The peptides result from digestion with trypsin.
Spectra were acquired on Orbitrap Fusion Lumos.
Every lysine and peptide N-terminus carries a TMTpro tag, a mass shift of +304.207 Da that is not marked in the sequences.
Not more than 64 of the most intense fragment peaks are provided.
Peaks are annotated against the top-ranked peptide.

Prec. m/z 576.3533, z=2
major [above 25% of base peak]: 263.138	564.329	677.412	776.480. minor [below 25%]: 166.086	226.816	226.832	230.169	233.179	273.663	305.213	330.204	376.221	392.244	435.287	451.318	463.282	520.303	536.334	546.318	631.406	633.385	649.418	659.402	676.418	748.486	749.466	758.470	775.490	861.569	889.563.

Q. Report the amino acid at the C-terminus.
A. Phenylalanine, i.e. F.

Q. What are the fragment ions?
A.
ion	m/z
y1+	166.09
y2+	263.14
whole tag	305.21
y3+	376.22
b1+	392.24
a2+	435.29
b2+	463.28
a3+	536.33
b3-H2O+	546.32
b3+	564.33
a4+	649.42
b4-H2O+	659.40
b4+	677.41
a5+	748.49
b5-H2O+	758.47
b5+	776.48
a6+	861.57
b6+	889.56

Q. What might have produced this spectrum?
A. SATLVIPF
Probability: 0.99